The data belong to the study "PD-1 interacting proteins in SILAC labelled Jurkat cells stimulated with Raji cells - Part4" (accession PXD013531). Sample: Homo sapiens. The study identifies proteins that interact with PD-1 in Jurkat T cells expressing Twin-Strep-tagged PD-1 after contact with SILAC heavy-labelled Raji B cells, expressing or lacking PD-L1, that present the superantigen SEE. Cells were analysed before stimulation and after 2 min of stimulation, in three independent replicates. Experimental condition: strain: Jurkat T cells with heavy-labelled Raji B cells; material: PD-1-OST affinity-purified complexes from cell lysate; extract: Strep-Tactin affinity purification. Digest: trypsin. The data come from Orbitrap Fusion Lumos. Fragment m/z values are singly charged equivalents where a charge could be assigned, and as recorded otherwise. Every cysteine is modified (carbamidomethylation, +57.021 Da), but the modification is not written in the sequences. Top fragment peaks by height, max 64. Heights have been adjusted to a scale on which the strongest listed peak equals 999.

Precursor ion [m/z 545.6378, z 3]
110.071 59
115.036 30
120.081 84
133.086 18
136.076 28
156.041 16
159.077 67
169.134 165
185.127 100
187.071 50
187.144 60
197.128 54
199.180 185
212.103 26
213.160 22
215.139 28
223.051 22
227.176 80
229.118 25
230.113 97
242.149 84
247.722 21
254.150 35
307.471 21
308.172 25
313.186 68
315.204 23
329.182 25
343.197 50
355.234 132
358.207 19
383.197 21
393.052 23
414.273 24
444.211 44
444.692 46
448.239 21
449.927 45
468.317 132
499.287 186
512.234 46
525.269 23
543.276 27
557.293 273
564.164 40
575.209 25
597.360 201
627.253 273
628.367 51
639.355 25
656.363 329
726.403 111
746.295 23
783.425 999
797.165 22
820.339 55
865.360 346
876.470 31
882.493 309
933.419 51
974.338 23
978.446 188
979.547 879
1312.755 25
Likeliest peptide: TGAIVDVPVGEELLGR[Label:13C(6)15N(4)] (very high, 99%)
Elemental formula: C65[13C]6H121N15[15N]4O24; Calculated monoisotopic mass: 1633.8915 Da; Mass error: +0.1 ppm; Explained intensity: 68%; Cleavages seen: 13 of 15; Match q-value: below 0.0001; Species: Homo sapiens; Order not fixed by the main ion series: T1-G2, V5-D6
Assigned peaks:
159.08  b2
169.13  int(VP-CO)
185.13  y1
187.07  int(GE)
197.13  int(VP)
199.18  int(LL-CO)
212.10  b3-H2O
213.16  int(IV)
227.18  int(LL)
230.11  b3
242.15  y2
254.15  int(PVG)
315.20  a4
343.20  b4
355.23  y3
468.32  y4
512.23  int(PVGEE)
557.29  b6
597.36  y5
628.37  a7
656.36  b7
726.40  y6
783.43  y7
882.49  y8
979.55  y9